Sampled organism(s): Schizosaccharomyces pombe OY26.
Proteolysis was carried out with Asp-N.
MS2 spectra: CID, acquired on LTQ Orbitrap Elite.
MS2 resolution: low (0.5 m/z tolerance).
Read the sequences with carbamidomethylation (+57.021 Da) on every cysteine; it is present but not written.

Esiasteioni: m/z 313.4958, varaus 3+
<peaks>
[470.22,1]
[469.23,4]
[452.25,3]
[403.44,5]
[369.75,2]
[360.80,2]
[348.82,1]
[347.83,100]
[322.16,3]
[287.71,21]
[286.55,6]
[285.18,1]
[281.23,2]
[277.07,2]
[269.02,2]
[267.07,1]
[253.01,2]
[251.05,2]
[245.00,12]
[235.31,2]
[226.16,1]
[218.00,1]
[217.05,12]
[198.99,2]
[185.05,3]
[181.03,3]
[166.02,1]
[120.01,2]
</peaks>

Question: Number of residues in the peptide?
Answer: 7 residues.

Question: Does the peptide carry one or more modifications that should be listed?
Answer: No modification to report.

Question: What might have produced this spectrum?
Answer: {"DEPKFRF": "secure"}

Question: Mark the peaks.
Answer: 347.83 is y_5 2+ | 217.05 is a_2 | 245.00 is b_2 | 469.23 is y_3 | 322.16 is y_2 | 120.01 is imm F

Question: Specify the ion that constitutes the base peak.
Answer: Peak m/z 347.83 -> y_5 2+: the last 5 residues (PKFRF), charge 2+.